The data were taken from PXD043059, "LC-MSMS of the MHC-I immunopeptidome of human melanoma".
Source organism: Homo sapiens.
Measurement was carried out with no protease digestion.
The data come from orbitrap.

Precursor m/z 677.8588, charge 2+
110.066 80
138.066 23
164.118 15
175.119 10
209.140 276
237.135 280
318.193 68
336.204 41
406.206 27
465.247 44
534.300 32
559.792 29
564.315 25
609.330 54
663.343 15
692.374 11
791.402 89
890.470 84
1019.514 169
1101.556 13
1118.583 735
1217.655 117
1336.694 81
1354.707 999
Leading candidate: HVVEVQEKSSGR
Est. probability: 99%
Close rivals: none in contention
PTMs: none; Molecular formula: C56H95N19O20; Calculated monoisotopic mass: 1353.7001 Da; Precursor error: +2.2 ppm; Intensity explained: 94%; Cleavages seen: 9 of 11; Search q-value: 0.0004; Protein: F-actin-capping protein subunit beta (CAPZB, P47756); Residues: 152-163; Species: Homo sapiens; Precursor neutral mass: 1353.703 Da; Stretches of unproven order: S9-G11
Peak identities: 175.119 is y1 | 406.206 is y4 | 534.300 is y5 | 663.343 is y6 | 791.402 is y7 | 890.470 is y8 | 1019.514 is y9 | 1118.583 is y10 | 559.792 is y10^2 | 1217.655 is y11 | 609.330 is y11^2 | 237.135 is b2 | 336.204 is b3 | 465.247 is b4 | 564.315 is b5 | 692.374 is b6 | 1101.556 is y10-NH3 | 318.193 is b3-H2O | 209.140 is a2 | 1354.707 is prec